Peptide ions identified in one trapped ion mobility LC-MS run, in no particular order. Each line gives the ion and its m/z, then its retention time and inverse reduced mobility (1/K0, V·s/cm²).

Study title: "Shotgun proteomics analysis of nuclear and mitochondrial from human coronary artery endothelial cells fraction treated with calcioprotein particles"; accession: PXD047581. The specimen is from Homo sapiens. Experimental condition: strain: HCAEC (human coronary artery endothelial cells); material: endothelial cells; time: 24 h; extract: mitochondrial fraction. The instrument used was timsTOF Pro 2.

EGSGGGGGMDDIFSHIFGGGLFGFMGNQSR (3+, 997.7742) RT 53.5 min; 1/K0 = 1.026
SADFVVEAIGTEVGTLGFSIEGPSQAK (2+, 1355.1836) RT 52.5 min; 1/K0 = 1.366
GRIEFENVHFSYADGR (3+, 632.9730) RT 26.2 min; 1/K0 = 0.856
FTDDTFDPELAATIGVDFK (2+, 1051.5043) RT 49.5 min; 1/K0 = 1.212
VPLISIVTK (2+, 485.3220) RT 34.3 min; 1/K0 = 0.821
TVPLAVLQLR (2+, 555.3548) RT 40.0 min; 1/K0 = 0.921
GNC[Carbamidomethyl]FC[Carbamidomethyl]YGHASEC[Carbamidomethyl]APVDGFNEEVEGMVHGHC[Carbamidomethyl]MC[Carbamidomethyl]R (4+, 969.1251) RT 35.1 min; 1/K0 = 1.132
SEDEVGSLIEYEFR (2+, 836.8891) RT 42.7 min; 1/K0 = 1.049
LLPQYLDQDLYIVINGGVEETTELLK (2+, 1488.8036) RT 54.4 min; 1/K0 = 1.497
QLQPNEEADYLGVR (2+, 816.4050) RT 26.6 min; 1/K0 = 1.051
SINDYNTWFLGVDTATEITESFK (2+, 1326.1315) RT 52.5 min; 1/K0 = 1.333
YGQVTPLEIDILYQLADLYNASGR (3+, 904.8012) RT 54.2 min; 1/K0 = 1.092
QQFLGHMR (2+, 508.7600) RT 11.1 min; 1/K0 = 0.851
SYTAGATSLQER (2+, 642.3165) RT 12.7 min; 1/K0 = 0.933
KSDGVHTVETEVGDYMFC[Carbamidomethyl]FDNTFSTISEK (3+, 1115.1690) RT 48.2 min; 1/K0 = 1.076
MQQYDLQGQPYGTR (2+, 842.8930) RT 19.4 min; 1/K0 = 1.038
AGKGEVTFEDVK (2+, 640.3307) RT 12.8 min; 1/K0 = 0.921
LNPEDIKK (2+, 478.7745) RT 9.6 min; 1/K0 = 0.828
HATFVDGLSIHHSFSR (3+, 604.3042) RT 21.2 min; 1/K0 = 0.918
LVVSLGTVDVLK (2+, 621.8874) RT 42.4 min; 1/K0 = 0.944
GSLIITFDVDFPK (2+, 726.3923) RT 49.2 min; 1/K0 = 1.044
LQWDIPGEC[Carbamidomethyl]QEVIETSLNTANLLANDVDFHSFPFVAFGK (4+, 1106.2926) RT 54.4 min; 1/K0 = 1.198
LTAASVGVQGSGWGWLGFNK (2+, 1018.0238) RT 46.5 min; 1/K0 = 1.162
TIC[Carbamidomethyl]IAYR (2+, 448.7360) RT 17.5 min; 1/K0 = 0.766
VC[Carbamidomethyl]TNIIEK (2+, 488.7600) RT 13.5 min; 1/K0 = 0.851
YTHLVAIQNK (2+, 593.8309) RT 12.2 min; 1/K0 = 0.915
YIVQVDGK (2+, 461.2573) RT 15.6 min; 1/K0 = 0.800
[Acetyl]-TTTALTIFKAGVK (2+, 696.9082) RT 34.4 min; 1/K0 = 1.032
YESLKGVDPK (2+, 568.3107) RT 10.7 min; 1/K0 = 0.890
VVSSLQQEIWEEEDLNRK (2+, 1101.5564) RT 31.9 min; 1/K0 = 1.254
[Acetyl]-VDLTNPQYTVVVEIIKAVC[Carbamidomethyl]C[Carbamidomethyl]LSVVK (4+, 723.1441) RT 52.6 min; 1/K0 = 0.977
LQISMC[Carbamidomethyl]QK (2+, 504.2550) RT 16.2 min; 1/K0 = 0.825
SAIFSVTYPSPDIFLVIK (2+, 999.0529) RT 52.4 min; 1/K0 = 1.196
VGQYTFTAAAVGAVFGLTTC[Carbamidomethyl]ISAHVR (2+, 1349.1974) RT 52.2 min; 1/K0 = 1.524
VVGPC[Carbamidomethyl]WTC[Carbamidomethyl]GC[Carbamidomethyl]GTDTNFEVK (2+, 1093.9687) RT 32.6 min; 1/K0 = 1.211
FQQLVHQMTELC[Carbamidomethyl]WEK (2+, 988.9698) RT 35.0 min; 1/K0 = 1.175
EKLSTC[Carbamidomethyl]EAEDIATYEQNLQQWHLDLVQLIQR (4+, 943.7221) RT 51.2 min; 1/K0 = 1.086
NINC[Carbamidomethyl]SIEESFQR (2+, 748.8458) RT 23.4 min; 1/K0 = 0.988
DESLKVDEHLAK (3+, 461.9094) RT 13.4 min; 1/K0 = 0.731
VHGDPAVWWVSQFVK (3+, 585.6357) RT 46.5 min; 1/K0 = 0.893
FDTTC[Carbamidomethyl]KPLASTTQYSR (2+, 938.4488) RT 17.3 min; 1/K0 = 1.125
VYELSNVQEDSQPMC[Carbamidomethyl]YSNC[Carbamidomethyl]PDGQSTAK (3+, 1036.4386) RT 27.8 min; 1/K0 = 1.019
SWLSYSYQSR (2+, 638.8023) RT 26.1 min; 1/K0 = 0.936
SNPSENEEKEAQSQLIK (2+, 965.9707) RT 14.7 min; 1/K0 = 1.114
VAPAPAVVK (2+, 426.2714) RT 12.2 min; 1/K0 = 0.780
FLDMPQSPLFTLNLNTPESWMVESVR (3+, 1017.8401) RT 53.5 min; 1/K0 = 1.072
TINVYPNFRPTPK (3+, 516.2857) RT 23.8 min; 1/K0 = 0.876
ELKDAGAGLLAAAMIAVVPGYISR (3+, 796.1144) RT 52.2 min; 1/K0 = 1.146
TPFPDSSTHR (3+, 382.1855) RT 9.3 min; 1/K0 = 0.711
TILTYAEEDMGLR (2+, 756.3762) RT 40.1 min; 1/K0 = 1.036
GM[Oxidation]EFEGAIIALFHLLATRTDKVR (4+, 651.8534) RT 51.9 min; 1/K0 = 0.903
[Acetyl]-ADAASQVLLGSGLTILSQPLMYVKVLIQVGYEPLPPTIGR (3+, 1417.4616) RT 54.7 min; 1/K0 = 1.333
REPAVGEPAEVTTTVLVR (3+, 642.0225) RT 28.3 min; 1/K0 = 0.939
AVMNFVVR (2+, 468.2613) RT 25.9 min; 1/K0 = 0.818
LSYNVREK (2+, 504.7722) RT 20.9 min; 1/K0 = 0.840
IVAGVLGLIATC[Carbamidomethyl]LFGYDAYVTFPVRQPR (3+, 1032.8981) RT 54.5 min; 1/K0 = 1.247